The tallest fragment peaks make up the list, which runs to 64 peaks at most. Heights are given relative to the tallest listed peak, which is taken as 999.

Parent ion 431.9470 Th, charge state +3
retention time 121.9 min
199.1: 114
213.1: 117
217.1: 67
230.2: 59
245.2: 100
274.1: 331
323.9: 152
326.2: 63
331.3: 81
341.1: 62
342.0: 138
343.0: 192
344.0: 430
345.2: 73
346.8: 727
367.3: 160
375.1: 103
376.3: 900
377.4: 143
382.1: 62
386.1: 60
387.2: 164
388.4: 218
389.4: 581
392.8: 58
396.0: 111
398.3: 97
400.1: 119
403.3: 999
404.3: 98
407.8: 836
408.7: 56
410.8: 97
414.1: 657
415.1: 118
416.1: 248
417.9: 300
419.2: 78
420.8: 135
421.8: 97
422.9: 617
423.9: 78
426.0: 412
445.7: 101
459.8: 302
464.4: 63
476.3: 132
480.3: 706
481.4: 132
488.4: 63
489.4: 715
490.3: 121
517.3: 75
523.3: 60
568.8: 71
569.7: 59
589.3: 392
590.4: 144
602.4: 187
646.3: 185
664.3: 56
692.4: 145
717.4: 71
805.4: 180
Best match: [+229.1629]-LHPDIIK[+229.1629]
Posterior probability: 99%
Mods: a TMT 6/10/11-plex tag on the N-terminus and a TMT 6/10/11-plex tag on K7
Precursor mass error: -2.3 ppm
Share of listed intensity explained: 48%
Backbone bonds with an ion: 6 of 6
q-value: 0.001
Protein: Olfactory receptor (Or51aa2, D4AD64)
Order not shown by the fragments: none
Fragment annotation:
403.3 b5^2+
376.3 y1
407.8 y5^2+
346.8 b4^2+
489.4 y2
480.3 b2
426.0 p-H2O^3+
459.8 b6^2+
602.4 y3
805.4 b5
692.4 b4
377.4 y1 isotope
481.4 b2 isotope
476.3 y6^2+
490.3 y2 isotope
245.2 y2^2+
717.4 y4

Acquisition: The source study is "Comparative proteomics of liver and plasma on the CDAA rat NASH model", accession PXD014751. Source species: Rattus norvegicus. Sample details: strain: Han Wistar (RjHan:WI); time: 12 weeks on diet; diet: CDAA and CSAA animals mixed in one TMT plex. Peptides were generated by digestion with trypsin. Instrument: Orbitrap Fusion Lumos; fragmentation: CID. MS2 resolution: low (0.5 m/z tolerance).